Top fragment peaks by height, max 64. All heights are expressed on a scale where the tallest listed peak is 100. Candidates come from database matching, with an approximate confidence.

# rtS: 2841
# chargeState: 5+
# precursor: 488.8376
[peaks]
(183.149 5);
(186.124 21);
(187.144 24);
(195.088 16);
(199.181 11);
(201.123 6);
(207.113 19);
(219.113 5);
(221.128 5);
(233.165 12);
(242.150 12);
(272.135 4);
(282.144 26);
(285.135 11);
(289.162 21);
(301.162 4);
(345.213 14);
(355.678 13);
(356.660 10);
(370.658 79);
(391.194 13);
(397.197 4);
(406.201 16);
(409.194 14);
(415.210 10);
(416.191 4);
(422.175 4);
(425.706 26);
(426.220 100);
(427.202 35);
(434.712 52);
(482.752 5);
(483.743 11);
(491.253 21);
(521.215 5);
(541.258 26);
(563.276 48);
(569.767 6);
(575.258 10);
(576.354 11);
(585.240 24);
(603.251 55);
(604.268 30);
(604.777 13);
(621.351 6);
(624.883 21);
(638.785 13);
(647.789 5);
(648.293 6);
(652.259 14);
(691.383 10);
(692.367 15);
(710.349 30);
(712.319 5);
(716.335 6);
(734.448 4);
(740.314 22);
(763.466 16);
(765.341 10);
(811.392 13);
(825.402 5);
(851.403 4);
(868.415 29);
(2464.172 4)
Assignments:
195.088 b2
272.135 y2-NH3
282.144 y4²⁺
285.135 b8³⁺
289.162 y2
355.678 y5²⁺
370.658 b7²⁺
397.197 y6-H2O²⁺
406.201 y6²⁺
409.194 b12³⁺
422.175 b5-H2O
425.706 y7-H2O²⁺
426.220 y3
427.202 b8²⁺
434.712 y7²⁺
483.743 b9²⁺
491.253 y8²⁺
541.258 b10²⁺
563.276 y4
569.767 b11²⁺
575.258 a6
585.240 b6-H2O
603.251 b6
647.789 b13-H2O²⁺
648.293 b13-H2O²⁺ iso1
710.349 y5
712.319 a7
740.314 b7
811.392 y6
868.415 y7
Sequence: HGSGTYHLLDGSSFIGTFHHNR, probability 0.99
Modified residues: none
Calculated monoisotopic mass: 2439.1468 Da
Precursor mass error: +2.0 ppm
Share of listed intensity explained: 66%
Cleavages seen: 15 of 21
Neutral mass: 2439.152 Da
Order not shown by the fragments: H1-G2, S3-Y6, S13-F14, N21-R22

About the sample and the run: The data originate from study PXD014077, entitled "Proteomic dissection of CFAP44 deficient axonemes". The sample was taken from Leishmania mexicana MHOM/GT/2001/U1103. Experimental condition: strain: MHOM/GT/2001/U1103 Cas9 T7; material: flagellar skeletons (axonemes) of promastigotes; genotype: parental (Cas9 T7); extract: detergent- and salt-insoluble flagellar skeleton fraction. The protease here was trypsin. Fragmentation was carried out by HCD, with Q Exactive as the instrument.